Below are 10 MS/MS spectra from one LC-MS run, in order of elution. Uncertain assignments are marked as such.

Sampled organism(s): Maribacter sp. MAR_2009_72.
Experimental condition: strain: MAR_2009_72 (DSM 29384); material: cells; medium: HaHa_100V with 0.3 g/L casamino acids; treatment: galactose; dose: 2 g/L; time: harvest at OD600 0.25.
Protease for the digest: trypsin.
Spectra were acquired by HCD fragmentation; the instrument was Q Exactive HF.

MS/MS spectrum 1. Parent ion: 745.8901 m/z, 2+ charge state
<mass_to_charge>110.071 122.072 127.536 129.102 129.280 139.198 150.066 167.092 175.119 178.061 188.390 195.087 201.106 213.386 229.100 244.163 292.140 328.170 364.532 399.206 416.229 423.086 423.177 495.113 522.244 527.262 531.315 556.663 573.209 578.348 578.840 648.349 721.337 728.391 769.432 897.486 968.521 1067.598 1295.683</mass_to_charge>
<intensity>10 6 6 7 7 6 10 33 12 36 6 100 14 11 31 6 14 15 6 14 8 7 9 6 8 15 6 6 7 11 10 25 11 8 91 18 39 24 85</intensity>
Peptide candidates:
- GHPMVAQPAIQQGR as its M+1 isotope, very high, 99%
Cleavages seen: 7 of 13; Stretches of unproven order: G1-H2, P8-G13
Fragment assignments: 195.087 [b2] | 769.432 [y7] | 1295.683 [y12] | 968.521 [y9] | 167.092 [a2] | 229.100 [int PM] | 648.349 [y12²⁺] | 1067.598 [y10] | 897.486 [y8] | 328.170 [int PMV] | 527.262 [int PMVAQ] | 201.106 [int PM-CO] | 399.206 [int PMVA] | 292.140 [b3] | 175.119 [y1] | 721.337 [b7] | 110.071 [immonium H] | 423.177 [b4] | 522.244 [b5]

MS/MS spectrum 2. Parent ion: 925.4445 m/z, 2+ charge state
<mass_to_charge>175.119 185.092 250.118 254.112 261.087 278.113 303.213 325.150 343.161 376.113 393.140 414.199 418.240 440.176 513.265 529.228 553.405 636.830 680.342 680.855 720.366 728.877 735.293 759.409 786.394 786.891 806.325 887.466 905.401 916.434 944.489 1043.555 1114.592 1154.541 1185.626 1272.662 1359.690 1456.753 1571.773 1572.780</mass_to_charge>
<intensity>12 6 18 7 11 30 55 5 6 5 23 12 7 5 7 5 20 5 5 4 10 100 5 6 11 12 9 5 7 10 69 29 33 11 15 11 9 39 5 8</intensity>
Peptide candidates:
- NYDPSSAAVGQNNIDKR as its M+1 isotope, very high, 99%
Cleavages seen: 13 of 16; Stretches of unproven order: N1-Y2, N12-I14
Fragment assignments: 728.877 [y14²⁺] | 944.489 [y8] | 303.213 [y2] | 1456.753 [y14] | 1114.592 [y10] | 278.113 [b2] | 1043.555 [y9] | 393.140 [b3] | 250.118 [a2] | 1185.626 [y11] | 175.119 [y1] | 786.891 [y15²⁺ 13C] | 414.199 [int PSSAA] | 786.394 [y15²⁺] | 1272.662 [y12] | 261.087 [b2-NH3] | 720.366 [y14-NH3²⁺] | 916.434 [p-NH3²⁺] | 806.325 [b8] | 1359.690 [y13] | 1572.780 [y15 13C] | 513.265 [int PSSAAV] | 418.240 [y3] | 905.401 [b9] | 343.161 [int NID] | 185.092 [int PS] | 759.409 [y6] | 376.113 [b3-NH3] | 1571.773 [y15] | 887.466 [y7] | 636.830 [y12²⁺] | 735.293 [b7]

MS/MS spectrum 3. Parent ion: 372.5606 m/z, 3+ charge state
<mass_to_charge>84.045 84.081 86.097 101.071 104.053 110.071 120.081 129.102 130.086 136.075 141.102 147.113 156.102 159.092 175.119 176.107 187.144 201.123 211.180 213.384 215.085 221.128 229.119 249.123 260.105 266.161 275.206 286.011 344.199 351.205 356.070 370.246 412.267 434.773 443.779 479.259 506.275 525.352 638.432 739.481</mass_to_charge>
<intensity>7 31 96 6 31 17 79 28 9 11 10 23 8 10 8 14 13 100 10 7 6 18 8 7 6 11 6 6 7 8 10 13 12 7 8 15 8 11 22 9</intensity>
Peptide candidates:
- DIFTLLHKK as its M+1 isotope, very high, 99%
Cleavages seen: 7 of 8; Stretches of unproven order: D1-I2
Fragment assignments: 201.123 [a2] | 86.097 [immonium L/I] | 120.081 [immonium F] | 84.081 [immonium K-NH3] | 129.102 [y1-H2O] | 147.113 [y1] | 638.432 [y5] | 221.128 [int FT-CO] | 110.071 [immonium H] | 370.246 [y6²⁺] | 412.267 [y3] | 525.352 [y4] | 266.161 [int HK] | 739.481 [y6] | 130.086 [y1-NH3] | 443.779 [y7²⁺] | 229.119 [b2] | 249.123 [int FT] | 434.773 [y7-H2O²⁺] | 275.206 [y2]

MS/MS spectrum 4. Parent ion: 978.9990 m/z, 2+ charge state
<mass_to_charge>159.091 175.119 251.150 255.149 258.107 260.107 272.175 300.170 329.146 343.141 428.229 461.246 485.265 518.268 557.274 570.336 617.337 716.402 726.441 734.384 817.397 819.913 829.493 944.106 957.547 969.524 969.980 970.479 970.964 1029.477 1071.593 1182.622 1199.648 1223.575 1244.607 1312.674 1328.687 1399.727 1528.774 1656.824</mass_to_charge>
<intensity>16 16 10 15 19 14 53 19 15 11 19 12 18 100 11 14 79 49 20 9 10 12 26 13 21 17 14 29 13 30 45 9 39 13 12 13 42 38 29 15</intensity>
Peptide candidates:
- WIQEAEQNQLVVGSQAR as its M+1 isotope, very high, 99%
Cleavages seen: 13 of 16; Stretches of unproven order: W1-I2, S14-A16
Fragment assignments: 518.268 [y5] | 617.337 [y6] | 272.175 [a2] | 716.402 [y7] | 1071.593 [y10] | 1328.687 [y12] | 1199.648 [y11] | 1399.727 [y13] | 1528.774 [y14] | 970.479 [p-NH3²⁺ 13C] | 829.493 [y8] | 957.547 [y9] | 258.107 [int QE] | 428.229 [b3] | 300.170 [b2] | 159.091 [immonium W] | 175.119 [y1] | 329.146 [int QEA] | 1656.824 [y15] | 969.980 [p-NH3²⁺] | 1223.575 [b10-NH3] | 819.913 [y15-H2O²⁺] | 461.246 [y4] | 557.274 [b4] | 1182.622 [y11-NH3]

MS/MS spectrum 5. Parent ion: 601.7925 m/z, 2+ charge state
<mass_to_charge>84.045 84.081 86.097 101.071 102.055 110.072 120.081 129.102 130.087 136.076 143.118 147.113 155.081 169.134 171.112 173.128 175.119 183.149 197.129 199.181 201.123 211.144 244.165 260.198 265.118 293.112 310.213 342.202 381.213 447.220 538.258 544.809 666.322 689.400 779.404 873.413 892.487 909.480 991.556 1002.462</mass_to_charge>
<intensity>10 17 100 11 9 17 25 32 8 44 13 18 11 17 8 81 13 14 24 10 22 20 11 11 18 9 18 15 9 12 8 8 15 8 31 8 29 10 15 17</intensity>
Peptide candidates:
- TVEAME[+14.0157]FFSK, very low, 35%
- anything else, moderate, 65%
Fragment assignments: 173.128 [a2] | 129.102 [y1-H2O] | 120.081 [immonium F] | 201.123 [b2] | 147.113 [y1] | 84.081 [immonium K-NH3] | 1002.462 [y8] | 84.045 [immonium E-H2O] | 102.055 [immonium E] | 381.213 [y3] | 873.413 [y7] | 130.087 [y1-NH3]

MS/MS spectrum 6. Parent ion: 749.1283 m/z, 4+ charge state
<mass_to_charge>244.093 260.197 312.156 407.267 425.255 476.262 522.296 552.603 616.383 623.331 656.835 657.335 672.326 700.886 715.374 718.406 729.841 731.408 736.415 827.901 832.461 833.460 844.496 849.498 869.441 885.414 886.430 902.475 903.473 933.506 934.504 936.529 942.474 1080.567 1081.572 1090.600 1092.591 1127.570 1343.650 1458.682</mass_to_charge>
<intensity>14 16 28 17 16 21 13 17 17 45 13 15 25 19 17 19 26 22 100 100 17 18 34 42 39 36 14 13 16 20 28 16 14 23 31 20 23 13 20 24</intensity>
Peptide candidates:
- HPQIFILSSSLDPVDSENAEKYDFIK as its M+1 isotope, very high, 99%
Cleavages seen: 13 of 25; Stretches of unproven order: H1-I4, S9-L11, P13-V14, S16-E17, N18-Y22, I25-K26
Fragment assignments: 827.901 [y14²⁺] | 736.415 [b6] | 623.331 [b5] | 849.498 [b7] | 885.414 [y15²⁺] | 312.156 [int DPV] | 729.841 [y12²⁺] | 672.326 [y11²⁺] | 1458.682 [y12] | 1092.591 [b10-H2O] | 476.262 [b4] | 1343.650 [y11] | 718.406 [b6-H2O] | 407.267 [y3] | 425.255 [b7²⁺] | 936.529 [b8] | 260.197 [y2] | 244.093 [int EN] | 1127.570 [y9] | 522.296 [y4]

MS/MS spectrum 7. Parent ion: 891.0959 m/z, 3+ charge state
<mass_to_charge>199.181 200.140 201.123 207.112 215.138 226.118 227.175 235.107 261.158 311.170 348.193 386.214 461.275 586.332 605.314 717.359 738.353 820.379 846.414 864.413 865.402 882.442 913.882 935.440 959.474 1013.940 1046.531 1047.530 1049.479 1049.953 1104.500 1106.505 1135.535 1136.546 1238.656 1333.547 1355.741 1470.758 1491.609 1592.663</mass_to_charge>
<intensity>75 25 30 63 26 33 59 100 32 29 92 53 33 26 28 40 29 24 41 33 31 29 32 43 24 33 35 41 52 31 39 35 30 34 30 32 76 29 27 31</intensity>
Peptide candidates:
- FLTEM[+15.9949]LNNLNSDDVSLEMSLPNR as its M+3 isotope, high, 85%
- anything else, very low, 15%
Cleavages seen: 7 of 22; Stretches of unproven order: F1-L2, T3-N7, N8-V14, S15-L16, S19-L20, P21-R23
Fragment assignments: 386.214 [y3] | 1047.530 [y9 13C] | 846.414 [y7] | 717.359 [y6] | 1046.531 [y9] | 261.158 [b2] | 865.402 [b7] | 586.332 [y5]

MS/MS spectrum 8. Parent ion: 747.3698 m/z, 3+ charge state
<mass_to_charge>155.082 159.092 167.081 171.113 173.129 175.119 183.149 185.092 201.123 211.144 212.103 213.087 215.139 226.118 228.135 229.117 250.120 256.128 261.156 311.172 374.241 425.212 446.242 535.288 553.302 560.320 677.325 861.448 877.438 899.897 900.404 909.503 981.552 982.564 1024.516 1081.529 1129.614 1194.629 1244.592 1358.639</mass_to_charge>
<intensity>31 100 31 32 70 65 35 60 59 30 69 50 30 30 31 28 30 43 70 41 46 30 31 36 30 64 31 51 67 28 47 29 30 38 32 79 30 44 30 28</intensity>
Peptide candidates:
- ATTPSIPNVNYGFMWWLNK as its M+1 isotope, moderate, 70%
- ATTPSIPN[+0.9840]VNYGFMWWLNK, very low, 20%
The extra dalton could be deamidation or an isotope peak.
Fragment assignments, taking the likeliest candidate: 159.092 [immonium W] | 1081.529 [y8] | 261.156 [y2] | 877.438 [y6] | 560.320 [y4] | 374.241 [y3] | 256.128 [b3-H2O] | 311.172 [int PNV] | 1024.516 [y7] | 155.082 [b2-H2O] | 553.302 [b6-H2O] | 1244.592 [y9] | 425.212 [int PNVN] | 1358.639 [y10]

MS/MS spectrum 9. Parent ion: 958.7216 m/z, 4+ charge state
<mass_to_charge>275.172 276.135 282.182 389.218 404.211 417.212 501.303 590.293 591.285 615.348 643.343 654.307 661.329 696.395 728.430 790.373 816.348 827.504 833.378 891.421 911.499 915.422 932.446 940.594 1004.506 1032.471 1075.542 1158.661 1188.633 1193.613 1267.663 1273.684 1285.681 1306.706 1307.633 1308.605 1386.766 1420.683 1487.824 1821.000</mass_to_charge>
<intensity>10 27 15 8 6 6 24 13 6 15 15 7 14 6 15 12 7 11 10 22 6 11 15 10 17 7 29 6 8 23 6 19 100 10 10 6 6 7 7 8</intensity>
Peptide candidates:
- FQLSDDQVFNNIMNYGNTTAASIPIALTEAWEAGK as its M+2 isotope, low, 55%
- FQLSDDQVFNNIMN[+0.9840]YGNTTAASIPIALTEAWEAGK as its M+1 isotope, very low, 15%
- FQLSDDQVFN[+0.9840]NIMNYGNTTAASIPIALTEAWEAGK as its M+1 isotope, very low, 5%
- FQLSDDQVFNN[+0.9840]IMNYGNTTAASIPIALTEAWEAGK as its M+1 isotope, very low, 5%
- anything else, very low, 20%
The extra dalton could be deamidation or an isotope peak.
Fragment assignments, taking the likeliest candidate: 1285.681 [y12] | 1075.542 [y10] | 276.135 [b2] | 891.421 [y8] | 1004.506 [y9] | 282.182 [int PIA] | 643.343 [y12²⁺] | 661.329 [y6] | 590.293 [y5] | 790.373 [y7] | 915.422 [b8-H2O] | 275.172 [y3] | 389.218 [b3] | 1188.633 [y11] | 816.348 [b7-H2O] | 404.211 [y4] | 1267.663 [y12-H2O]

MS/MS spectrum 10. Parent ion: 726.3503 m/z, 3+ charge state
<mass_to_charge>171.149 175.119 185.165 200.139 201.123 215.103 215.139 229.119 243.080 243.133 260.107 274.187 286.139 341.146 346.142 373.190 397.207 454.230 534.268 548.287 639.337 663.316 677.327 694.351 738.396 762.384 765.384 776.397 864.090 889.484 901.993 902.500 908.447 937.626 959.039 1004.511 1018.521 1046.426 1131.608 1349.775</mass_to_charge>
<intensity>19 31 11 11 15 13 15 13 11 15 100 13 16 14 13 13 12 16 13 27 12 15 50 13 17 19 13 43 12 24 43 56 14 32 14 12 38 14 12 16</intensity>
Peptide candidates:
- VDMVDDEELLELVEME[+14.0157]VR, very low, 30%
- VDMVDDEELIELVEME[+14.0157]VR, very low, 30%
- VDMVDDEELLELVE[+14.0157]MEVR, very low, 25%
Fragment assignments, taking the likeliest candidate: 677.327 [y5] | 776.397 [y6] | 1018.521 [y8] | 175.119 [y1] | 548.287 [y4] | 889.484 [y7] | 1046.426 [b9] | 215.103 [b2] | 346.142 [b3] | 274.187 [y2] | 1131.608 [y9]